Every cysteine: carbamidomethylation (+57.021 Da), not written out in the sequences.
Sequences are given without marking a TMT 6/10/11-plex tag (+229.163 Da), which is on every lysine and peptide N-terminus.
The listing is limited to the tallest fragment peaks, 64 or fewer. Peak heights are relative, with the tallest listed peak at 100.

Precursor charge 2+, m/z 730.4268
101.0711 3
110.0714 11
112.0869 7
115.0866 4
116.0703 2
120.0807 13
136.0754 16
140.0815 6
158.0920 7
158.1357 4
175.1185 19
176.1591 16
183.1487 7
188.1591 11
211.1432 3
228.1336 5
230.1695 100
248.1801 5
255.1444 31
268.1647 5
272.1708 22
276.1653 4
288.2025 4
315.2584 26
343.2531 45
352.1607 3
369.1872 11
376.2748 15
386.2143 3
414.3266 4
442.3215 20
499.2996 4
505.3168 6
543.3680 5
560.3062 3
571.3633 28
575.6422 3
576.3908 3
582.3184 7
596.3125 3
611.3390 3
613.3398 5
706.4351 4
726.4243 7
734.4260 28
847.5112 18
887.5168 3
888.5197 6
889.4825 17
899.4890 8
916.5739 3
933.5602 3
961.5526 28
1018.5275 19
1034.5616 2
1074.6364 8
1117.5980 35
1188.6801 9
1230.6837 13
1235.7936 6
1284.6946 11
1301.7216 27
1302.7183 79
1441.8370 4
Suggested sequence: LVEYLNLNPR
How sure: confident, 99%
Other contenders: none close
Mods: only the fixed ones
Theoretical neutral mass: 1458.8398 Da
Precursor mass error: -0.5 ppm
Matched intensity: 64%
Backbone bonds with an ion: 9 of 9
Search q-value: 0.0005
Protein match: procollagen-proline 4-dioxygenase (NEMVEDRAFT_v1g195205, A7T0N3)
Protein positions: 42-51
Species: Nematostella vectensis
Observed mass: 1458.839 Da
Residues the ladder does not order: none
Assignments: 112.0869 [immonium R-NH3] | 136.0754 [immonium Y] | 158.0920 [y1-NH3] | 175.1185 [y1] | 228.1336 [int LN] | 230.1695 [intact tag] | 255.1444 [y2-NH3] | 272.1708 [y2] | 315.2584 [a1] | 343.2531 [b1] | 369.1872 [y3-NH3] | 386.2143 [y3] | 414.3266 [a2] | 442.3215 [b2] | 499.2996 [y4] | 543.3680 [a3] | 571.3633 [b3] | 596.3125 [y5-NH3] | 613.3398 [y5] | 706.4351 [a4] | 726.4243 [y6] | 734.4260 [b4] | 847.5112 [b5] | 889.4825 [y7] | 933.5602 [a6] | 961.5526 [b6] | 1018.5275 [y8] | 1074.6364 [b7] | 1117.5980 [y9] | 1188.6801 [b8]

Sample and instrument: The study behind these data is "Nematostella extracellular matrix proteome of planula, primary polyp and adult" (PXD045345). The sample material stems from Nematostella vectensis. Sample details: material: decellularized mesoglea (extracellular matrix). Proteins were cut into peptides with trypsin. The instrument was Q Exactive.